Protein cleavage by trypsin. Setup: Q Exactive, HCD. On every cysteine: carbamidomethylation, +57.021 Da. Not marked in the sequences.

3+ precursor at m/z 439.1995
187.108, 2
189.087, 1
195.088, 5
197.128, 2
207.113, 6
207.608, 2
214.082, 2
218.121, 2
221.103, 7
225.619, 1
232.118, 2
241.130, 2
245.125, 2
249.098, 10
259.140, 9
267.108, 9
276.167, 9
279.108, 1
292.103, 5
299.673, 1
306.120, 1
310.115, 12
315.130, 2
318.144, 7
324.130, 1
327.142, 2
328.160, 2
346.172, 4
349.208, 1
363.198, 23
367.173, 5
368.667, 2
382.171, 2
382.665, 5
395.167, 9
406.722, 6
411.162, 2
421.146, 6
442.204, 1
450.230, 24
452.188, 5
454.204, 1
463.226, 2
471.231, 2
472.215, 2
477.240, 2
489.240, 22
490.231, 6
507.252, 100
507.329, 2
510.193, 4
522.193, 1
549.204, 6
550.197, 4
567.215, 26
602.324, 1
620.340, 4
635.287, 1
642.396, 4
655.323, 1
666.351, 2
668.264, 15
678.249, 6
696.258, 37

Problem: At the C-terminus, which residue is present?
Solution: It is arginine (R).

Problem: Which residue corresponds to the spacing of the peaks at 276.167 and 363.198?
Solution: The residue mass of serine (S) is 87.032, which matches the gap of 87.031.

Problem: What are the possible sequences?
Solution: GAEHGDELGSSTR
Confidence in the match: confident

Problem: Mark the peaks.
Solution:
- int(ST), 189.087
- int(HG), 195.088
- y4^2, 225.619
- y5-H2O^2, 245.125
- int(EH-H2O), 249.098
- y2-NH3, 259.140
- int(EH), 267.108
- y2, 276.167
- int(EHG-H2O), 306.120
- int(HGD), 310.115
- int(EHG), 324.130
- y3-NH3, 346.172
- y3, 363.198
- a4, 367.173
- b4, 395.167
- y4, 450.230
- b5, 452.188
- y5-H2O, 489.240
- y5, 507.252
- b6-H2O, 549.204
- b6, 567.215
- y6-H2O, 602.324
- y6, 620.340
- a7, 668.264
- b7-H2O, 678.249
- b7, 696.258

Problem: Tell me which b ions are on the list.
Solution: b4, b5, b6 and b7.

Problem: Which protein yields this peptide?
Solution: Calpain-like cysteine peptidase (LMXM_20_1280, E9AUR8), residues 139 to 151.

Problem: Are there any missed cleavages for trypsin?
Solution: Zero.